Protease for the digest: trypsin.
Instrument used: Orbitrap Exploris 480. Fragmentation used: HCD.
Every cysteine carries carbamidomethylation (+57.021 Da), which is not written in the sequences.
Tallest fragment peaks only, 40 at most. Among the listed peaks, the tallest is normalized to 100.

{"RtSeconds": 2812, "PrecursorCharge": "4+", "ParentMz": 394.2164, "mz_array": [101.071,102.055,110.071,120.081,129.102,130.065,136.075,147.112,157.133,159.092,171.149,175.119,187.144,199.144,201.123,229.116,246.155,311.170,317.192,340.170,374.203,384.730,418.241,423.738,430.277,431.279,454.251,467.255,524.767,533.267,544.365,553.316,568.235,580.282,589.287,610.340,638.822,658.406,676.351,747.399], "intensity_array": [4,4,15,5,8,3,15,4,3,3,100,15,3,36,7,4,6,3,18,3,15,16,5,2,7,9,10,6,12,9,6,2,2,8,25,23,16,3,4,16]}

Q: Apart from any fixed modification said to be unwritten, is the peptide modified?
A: No, nothing to report.

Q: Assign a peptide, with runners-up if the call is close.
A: {"VVVVEDSVHGVHAAR": "almost certain, 99%"}

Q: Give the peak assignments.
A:
imm(E): 102.055
imm(H): 110.071
a2: 171.149
y1: 175.119
b2: 199.144
internal VE-CO: 201.123
internal VE: 229.116
y2: 246.155
y3: 317.192
y7²⁺: 374.203
y8²⁺: 423.738
y4: 454.251
y9²⁺: 467.255
y10²⁺: 524.767
y5: 553.316
y11-H2O²⁺: 580.282
y11²⁺: 589.287
y6: 610.340
y12²⁺: 638.822
y7: 747.399